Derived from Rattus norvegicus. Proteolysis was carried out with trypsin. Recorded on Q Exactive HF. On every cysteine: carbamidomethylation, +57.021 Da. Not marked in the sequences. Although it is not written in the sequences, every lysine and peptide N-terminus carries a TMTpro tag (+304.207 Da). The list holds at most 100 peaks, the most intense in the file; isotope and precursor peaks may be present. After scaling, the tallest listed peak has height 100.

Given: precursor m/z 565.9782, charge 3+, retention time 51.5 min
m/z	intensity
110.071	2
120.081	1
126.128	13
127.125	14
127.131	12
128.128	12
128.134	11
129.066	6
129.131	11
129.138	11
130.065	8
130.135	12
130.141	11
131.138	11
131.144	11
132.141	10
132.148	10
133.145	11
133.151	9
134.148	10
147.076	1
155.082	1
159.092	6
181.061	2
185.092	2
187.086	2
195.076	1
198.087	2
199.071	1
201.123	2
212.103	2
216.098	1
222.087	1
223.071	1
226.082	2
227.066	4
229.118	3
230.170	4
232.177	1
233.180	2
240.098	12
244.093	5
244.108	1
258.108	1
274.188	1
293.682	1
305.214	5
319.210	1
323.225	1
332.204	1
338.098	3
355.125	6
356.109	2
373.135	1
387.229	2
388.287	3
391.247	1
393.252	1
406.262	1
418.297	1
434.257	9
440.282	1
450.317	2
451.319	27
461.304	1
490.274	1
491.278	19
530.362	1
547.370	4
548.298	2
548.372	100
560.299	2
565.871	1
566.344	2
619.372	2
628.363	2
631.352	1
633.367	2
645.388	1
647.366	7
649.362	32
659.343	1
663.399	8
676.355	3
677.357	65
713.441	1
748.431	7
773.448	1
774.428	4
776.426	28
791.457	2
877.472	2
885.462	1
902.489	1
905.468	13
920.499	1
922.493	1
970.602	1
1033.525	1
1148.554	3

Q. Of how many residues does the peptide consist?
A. Number of residues: 9.

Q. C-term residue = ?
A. Lysine, i.e. K.

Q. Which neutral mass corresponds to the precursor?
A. Neutral mass: 1694.913 Da; formula: (m/z − 1.00728) × 3.

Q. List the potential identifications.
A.
1) EGWVEQDPK, probability 0.99

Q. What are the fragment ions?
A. 451.319 y1, 548.372 y2, 663.399 y3, 332.204 y3++, 791.457 y4, 920.499 y5, 434.257 b1, 491.278 b2, 677.357 b3, 776.426 b4, 905.468 b5, 1033.525 b6, 1148.554 b7, 530.362 y2-H2O, 645.388 y3-H2O, 773.448 y4-H2O, 774.428 y4-NH3, 387.229 y4-H2O++, 902.489 y5-H2O, 659.343 b3-H2O, 406.262 a1, 649.362 a3, 748.431 a4, 877.472 a5, 560.299 p-NH3+++, 201.123 int(VE-CO), 216.098 int(QD-CO), 229.118 int(VE), 240.098 int(EQ-H2O), 244.093 int(QD), 244.108 int(GW), 258.108 int(EQ), 355.125 int(EQD-H2O), 373.135 int(EQD), 159.092 immonium W, 305.214 intact tag, 126.128 reporter ion, 127.125 reporter ion, 127.131 reporter ion, 128.128 reporter ion, 128.134 reporter ion, 129.131 reporter ion, 129.138 reporter ion, 130.135 reporter ion, 130.141 reporter ion, 131.138 reporter ion, 131.144 reporter ion, 132.141 reporter ion, 132.148 reporter ion, 133.145 reporter ion, 133.151 reporter ion, 134.148 reporter ion

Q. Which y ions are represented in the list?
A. y1, y2, y3, y4 and y5.